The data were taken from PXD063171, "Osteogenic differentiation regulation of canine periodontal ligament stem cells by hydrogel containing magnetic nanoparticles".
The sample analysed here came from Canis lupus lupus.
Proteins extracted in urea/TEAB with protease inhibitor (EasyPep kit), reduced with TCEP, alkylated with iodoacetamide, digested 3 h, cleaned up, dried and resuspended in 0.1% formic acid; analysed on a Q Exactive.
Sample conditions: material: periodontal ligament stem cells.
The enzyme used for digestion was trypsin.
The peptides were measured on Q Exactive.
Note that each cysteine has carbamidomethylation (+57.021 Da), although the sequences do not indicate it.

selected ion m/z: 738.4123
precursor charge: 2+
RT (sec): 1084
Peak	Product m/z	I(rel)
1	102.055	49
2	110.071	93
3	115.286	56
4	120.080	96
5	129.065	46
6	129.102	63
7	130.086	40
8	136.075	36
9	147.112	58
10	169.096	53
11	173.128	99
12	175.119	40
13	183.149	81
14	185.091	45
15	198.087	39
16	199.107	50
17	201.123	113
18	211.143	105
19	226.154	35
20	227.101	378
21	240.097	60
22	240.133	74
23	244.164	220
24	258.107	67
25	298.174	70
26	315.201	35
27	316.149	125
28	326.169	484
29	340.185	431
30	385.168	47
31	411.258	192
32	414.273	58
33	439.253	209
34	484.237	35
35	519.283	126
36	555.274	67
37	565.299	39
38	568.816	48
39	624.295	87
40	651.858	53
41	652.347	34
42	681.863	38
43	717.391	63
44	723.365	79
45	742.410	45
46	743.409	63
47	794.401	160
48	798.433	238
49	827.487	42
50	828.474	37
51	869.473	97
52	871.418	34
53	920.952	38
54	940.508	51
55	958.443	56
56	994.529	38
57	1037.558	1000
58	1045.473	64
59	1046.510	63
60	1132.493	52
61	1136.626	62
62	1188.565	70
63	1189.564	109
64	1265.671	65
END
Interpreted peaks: 102.055 is imm(E) | 129.102 is y1-18 | 130.086 is y1-17 | 147.112 is y1 | 169.096 is internal PA | 183.149 is a2 | 199.107 is internal PT | 211.143 is b2 | 226.154 is y2-18 | 227.101 is internal PE | 240.133 is internal PAA | 244.164 is y2 | 298.174 is y3-17 | 315.201 is y3 | 326.169 is internal PEV | 340.185 is b3 | 385.168 is internal PTAD | 411.258 is a4 | 414.273 is y4 | 439.253 is b4 | 484.237 is internal PTADV | 519.283 is y11^2 | 555.274 is internal PTADVA | 565.299 is internal PEVPAA | 568.816 is y12^2 | 681.863 is y14^2 | 798.433 is y8 | 869.473 is y9 | 940.508 is y10 | 1037.558 is y11 | 1136.626 is y12 | 1265.671 is y13
Plausible peptides: {"IPEVPAAPTADVAPK": "high, 99%"}
Molecular formula: C67H110N16O21
Calculated monoisotopic mass: 1474.8031 Da
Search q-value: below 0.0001
Observed mass: 1474.810 Da
Residues the ladder does not order: P8-D11